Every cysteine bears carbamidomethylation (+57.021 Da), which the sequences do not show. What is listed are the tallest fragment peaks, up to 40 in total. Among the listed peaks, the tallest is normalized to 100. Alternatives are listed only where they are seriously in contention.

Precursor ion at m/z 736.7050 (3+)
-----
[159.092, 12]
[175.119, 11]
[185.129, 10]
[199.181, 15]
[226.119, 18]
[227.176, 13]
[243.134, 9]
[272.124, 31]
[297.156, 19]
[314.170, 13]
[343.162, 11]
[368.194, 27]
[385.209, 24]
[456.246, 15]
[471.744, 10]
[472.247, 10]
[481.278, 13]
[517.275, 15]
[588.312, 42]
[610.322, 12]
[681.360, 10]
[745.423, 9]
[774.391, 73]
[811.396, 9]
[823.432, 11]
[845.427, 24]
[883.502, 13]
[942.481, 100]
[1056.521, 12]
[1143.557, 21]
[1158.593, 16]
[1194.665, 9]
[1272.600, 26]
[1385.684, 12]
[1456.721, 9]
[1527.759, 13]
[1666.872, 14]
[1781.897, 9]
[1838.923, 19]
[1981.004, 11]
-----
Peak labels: {"175.119": "y1 +R", "517.275": "y4 +ENV", "588.312": "y5 +A", "774.391": "y6 +W", "845.427": "y7 +A", "942.481": "y8 +P", "471.744": "y8^2", "1056.521": "y9 +N", "1143.557": "y10 +S", "1272.600": "y11 +E", "1385.684": "y12 +I", "1456.721": "y13 +A", "1527.759": "y14 +A", "272.124": "b3 +AAE", "385.209": "b4 +L", "456.246": "b5 +A", "681.360": "b7 +PQ", "823.432": "b9 +AA", "185.129": "int(LA)", "226.119": "int(PQ)", "243.134": "int(EL)", "297.156": "int(APQ)", "314.170": "int(AEL)", "343.162": "int(ENV)", "368.194": "int(APQA)", "481.278": "int(PQAAI)", "610.322": "int(PQAAIE)", "159.092": "W immonium", "472.247": "y8^2 iso1"}
Potential peptides:
1) AAELAPQAAIESNPAWAENVR | firm
PTMs: none
Monoisotopic mass: 2207.0971 Da
Precursor mass error: -1.8 ppm
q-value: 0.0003
Protein match: NAD(P)H dehydrogenase (Quinone) (SRIMR7_17385, A0ABY3Z0U8)
Residues: 55-75
Precursor neutral mass: 2207.093 Da
Order not fixed by the main ion series: A1-E3, P6-Q7, E18-V20

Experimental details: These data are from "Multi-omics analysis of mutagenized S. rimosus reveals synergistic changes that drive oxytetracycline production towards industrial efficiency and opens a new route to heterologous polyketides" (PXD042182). The biological material was derived from Streptomyces rimosus subsp. rimosus. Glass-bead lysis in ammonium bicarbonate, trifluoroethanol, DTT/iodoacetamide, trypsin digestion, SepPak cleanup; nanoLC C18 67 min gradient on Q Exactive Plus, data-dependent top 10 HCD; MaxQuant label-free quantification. The digesting enzyme was trypsin. The peak lists were processed by MaxQuant, which moves fragments of known charge to their 1+ m/z.